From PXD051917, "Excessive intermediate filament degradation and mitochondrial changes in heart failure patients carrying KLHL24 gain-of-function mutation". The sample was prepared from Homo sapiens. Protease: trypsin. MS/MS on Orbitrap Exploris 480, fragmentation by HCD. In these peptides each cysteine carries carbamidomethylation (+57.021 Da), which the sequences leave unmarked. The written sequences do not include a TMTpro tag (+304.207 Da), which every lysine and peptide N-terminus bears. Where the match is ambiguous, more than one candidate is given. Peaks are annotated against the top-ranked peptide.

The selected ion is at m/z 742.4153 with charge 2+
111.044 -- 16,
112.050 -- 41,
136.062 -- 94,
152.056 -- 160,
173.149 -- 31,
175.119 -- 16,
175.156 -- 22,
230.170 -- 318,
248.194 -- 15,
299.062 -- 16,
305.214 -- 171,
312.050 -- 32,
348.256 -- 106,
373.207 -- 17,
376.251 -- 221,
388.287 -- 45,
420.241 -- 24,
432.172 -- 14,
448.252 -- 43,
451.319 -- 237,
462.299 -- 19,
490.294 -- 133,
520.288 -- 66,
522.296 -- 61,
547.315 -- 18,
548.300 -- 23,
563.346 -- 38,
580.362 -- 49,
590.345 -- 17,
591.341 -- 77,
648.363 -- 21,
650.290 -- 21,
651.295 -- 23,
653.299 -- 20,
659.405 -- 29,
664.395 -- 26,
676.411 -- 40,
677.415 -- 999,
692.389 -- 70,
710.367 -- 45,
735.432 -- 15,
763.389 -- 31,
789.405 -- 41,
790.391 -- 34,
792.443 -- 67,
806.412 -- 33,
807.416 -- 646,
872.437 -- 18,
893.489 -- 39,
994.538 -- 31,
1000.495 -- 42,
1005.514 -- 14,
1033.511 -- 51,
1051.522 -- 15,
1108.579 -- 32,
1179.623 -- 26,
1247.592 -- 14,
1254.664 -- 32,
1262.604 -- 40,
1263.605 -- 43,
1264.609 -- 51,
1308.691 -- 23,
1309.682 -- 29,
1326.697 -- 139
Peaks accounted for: 305.214 cleaved tag, 348.256 a1, 376.251 b1, 432.172 int(NTTD), 451.319 y1, 462.299 a2, 490.294 b2, 563.346 a3, 580.362 y2, 591.341 b3, 659.405 y3-H2O, 664.395 a4, 677.415 y3, 692.389 b4, 789.405 b5-H2O, 790.391 b5-NH3, 792.443 y4, 807.416 b5, 893.489 y5, 994.538 y6, 1005.514 a7, 1033.511 b7, 1108.579 y7
Plausible peptides:
- ANTTDPEK (very strong, 99%)
Modifications: only the fixed ones | Monoisotopic mass: 1482.8175 Da | Precursor mass error: -1.0 ppm | Explained intensity: 64% | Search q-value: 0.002 | Protein: PI-PLC X domain-containing protein 3 (PLCXD3, Q63HM9) | Organism: Homo sapiens | Peptide ends: one end was not made by the enzyme | Order taken from the database: none